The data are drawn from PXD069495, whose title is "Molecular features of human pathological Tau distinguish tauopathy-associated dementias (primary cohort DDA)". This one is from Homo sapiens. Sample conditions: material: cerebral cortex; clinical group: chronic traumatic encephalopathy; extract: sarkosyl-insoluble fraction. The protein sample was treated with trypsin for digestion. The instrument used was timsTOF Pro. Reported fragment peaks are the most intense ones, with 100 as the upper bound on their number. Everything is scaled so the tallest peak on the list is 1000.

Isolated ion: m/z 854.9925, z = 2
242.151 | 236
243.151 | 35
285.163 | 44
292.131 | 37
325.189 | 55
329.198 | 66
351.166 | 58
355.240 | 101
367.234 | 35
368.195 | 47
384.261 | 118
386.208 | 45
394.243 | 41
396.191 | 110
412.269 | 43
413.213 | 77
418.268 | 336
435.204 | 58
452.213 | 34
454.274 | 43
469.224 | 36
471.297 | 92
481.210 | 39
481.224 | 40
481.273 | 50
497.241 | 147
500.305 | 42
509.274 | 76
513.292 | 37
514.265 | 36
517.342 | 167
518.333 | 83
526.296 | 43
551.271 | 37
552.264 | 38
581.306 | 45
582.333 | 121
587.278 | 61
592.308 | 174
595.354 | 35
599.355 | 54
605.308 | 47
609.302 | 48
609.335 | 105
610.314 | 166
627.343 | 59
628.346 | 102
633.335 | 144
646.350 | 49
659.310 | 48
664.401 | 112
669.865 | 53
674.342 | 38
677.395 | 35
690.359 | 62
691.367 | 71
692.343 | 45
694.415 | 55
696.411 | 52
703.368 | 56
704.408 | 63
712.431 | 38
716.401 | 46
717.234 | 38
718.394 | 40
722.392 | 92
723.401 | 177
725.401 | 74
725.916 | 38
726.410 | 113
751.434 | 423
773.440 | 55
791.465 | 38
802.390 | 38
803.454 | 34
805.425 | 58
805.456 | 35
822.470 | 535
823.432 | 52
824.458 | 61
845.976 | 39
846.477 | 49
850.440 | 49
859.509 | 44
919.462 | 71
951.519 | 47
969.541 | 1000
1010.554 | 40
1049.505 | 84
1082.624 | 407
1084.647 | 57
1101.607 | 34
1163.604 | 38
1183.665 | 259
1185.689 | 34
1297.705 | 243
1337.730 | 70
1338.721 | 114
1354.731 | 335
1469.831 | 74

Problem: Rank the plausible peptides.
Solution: GAILGNTIFASFVGITK
Match probability: 99%

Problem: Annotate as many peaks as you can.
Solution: b(3) 242.151; b(4) 355.240; b(5)-H2O 394.243; y(4) 418.268; y(5)-NH3 500.305; b(6)-NH3 509.274; y(5) 517.342; b(6) 526.296; b(7)-H2O 609.335; b(7)-NH3 610.314; b(7) 627.343; y(6) 664.401; b(8)-NH3 723.401; y(14)-H2O++ 725.401; y(7) 751.434; y(8)-NH3 805.456; y(8) 822.470; precursor-H2O++ 845.976; precursor-NH3++ 846.477; y(9)-H2O 951.519; y(9) 969.541; y(10) 1082.624; y(11) 1183.665; y(12) 1297.705; y(13)-NH3 1337.730; y(13) 1354.731

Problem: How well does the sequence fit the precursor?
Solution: By calculation the m/z is 854.9853, which means an error of +8.5 ppm.

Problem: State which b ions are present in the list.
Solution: b3, b4, b6 and b7.

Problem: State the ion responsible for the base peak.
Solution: Ion: y(9). m/z: 969.541. Corresponds to the last 9 residues (FASFVGITK), charge 1+.